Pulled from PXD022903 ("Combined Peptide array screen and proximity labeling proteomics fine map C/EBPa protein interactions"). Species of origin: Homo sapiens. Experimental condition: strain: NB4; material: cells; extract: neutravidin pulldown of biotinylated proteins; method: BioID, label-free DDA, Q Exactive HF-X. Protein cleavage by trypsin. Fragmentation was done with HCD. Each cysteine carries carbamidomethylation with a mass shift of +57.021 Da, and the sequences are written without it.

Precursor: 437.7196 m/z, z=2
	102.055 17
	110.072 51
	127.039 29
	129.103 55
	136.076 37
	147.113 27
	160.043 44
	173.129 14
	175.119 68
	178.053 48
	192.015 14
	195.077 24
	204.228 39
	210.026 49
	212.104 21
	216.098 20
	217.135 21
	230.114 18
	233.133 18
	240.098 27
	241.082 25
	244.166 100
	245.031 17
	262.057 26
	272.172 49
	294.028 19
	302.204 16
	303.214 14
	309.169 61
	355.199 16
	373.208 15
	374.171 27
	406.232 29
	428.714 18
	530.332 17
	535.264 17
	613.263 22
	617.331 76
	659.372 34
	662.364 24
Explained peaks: 244.166 = y_2, 617.331 = y_5, 309.169 = y_5²⁺, 129.103 = y_1-H2O, 374.171 = internal EPF, 240.098 = b_2-H2O, 147.113 = y_1, 241.082 = b_2-NH3, 613.263 = b_5-H2O, 428.714 = prec-H2O²⁺, 230.114 = a_2, 102.055 = imm(E), 355.199 = y_3-H2O, 373.208 = y_3
Best hit: QEPFEPK
Est. probability: 98%
Mods: none; Precursor mass error: +1.6 ppm; Share of listed intensity explained: 40%; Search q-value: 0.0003; Protein match: Zinc finger and BTB domain-containing protein 9 (ZBTB9, Q96C00); Location: 287-293; Observed mass: 873.425 Da; Stretches of unproven order: Q1-E2, P3-F4